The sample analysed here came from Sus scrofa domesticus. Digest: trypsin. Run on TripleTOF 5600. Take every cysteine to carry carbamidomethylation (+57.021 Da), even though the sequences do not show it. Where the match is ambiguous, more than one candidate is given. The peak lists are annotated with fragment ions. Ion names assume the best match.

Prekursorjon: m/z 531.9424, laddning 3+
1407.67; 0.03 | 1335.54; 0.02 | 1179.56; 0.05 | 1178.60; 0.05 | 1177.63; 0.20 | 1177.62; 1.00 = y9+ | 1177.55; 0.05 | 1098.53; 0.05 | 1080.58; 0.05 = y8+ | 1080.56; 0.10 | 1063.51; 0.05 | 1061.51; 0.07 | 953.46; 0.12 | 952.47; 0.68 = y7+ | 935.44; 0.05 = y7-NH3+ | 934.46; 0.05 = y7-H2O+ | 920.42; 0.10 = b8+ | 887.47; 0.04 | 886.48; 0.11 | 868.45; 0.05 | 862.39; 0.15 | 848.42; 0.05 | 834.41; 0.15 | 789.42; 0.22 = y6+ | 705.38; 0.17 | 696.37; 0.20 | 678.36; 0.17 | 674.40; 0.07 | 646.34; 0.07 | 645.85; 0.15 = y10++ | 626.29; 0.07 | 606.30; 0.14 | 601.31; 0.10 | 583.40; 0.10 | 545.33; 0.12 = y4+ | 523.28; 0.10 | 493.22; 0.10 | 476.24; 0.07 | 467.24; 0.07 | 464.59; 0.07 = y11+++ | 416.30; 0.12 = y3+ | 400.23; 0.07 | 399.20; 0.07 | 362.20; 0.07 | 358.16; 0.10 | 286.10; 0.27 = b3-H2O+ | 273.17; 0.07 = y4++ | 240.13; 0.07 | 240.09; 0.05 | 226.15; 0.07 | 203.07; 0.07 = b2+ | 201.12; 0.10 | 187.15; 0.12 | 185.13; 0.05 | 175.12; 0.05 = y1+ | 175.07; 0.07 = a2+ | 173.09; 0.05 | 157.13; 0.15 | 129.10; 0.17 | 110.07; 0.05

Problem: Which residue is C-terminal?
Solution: R, that is, arginine.

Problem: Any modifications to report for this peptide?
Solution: No reportable modification.

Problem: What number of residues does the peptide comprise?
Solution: Number of residues: 13.

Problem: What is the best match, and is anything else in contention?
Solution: DSTIPKYDEEKLR (prob. 99%)